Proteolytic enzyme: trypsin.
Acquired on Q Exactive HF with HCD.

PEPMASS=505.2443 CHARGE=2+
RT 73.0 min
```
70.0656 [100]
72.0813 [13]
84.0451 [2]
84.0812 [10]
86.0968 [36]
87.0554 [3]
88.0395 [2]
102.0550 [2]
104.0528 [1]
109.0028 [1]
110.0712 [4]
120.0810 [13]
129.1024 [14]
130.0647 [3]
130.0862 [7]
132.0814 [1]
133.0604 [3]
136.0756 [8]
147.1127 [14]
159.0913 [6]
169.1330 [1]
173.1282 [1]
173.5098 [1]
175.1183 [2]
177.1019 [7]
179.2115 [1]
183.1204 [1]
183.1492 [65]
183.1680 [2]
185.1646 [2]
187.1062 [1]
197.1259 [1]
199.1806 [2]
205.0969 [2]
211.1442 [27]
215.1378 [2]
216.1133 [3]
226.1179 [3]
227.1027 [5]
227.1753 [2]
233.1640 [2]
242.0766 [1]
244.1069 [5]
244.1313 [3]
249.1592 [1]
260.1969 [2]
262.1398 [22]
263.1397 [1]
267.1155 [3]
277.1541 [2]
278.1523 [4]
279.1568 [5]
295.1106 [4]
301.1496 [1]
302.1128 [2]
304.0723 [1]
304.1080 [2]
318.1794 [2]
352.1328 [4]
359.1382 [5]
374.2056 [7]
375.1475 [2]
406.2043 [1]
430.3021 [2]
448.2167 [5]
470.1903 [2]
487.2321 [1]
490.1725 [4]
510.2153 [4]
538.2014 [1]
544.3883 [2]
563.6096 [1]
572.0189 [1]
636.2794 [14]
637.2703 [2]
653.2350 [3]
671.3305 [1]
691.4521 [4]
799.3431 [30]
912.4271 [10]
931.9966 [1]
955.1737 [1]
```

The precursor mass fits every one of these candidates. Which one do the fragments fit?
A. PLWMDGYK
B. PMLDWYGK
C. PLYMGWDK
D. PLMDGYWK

Selected: C, PLYMGWDK.

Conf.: 99%
Peaks accounted for: 70.0656 (imm P), 84.0812 (imm K-NH3), 86.0968 (imm L/I), 88.0395 (imm D), 104.0528 (imm M), 129.1024 (y1-H2O), 130.0862 (y1-NH3), 136.0756 (imm Y), 147.1127 (y1), 159.0913 (imm W), 183.1492 (a2), 211.1442 (b2), 216.1133 (int(GW-CO)), 244.1069 (int(GW)), 244.1313 (y2-H2O), 249.1592 (int(LY-CO)), 262.1398 (y2), 267.1155 (int(YM-CO)), 277.1541 (int(LY)), 295.1106 (int(YM)), 302.1128 (int(WD)), 352.1328 (int(YMG)), 374.2056 (b3), 375.1475 (int(MGW)), 448.2167 (y3), 487.2321 (b4-H2O), 490.1725 (int(MGWD)), 636.2794 (y5), 799.3431 (y6), 912.4271 (y7)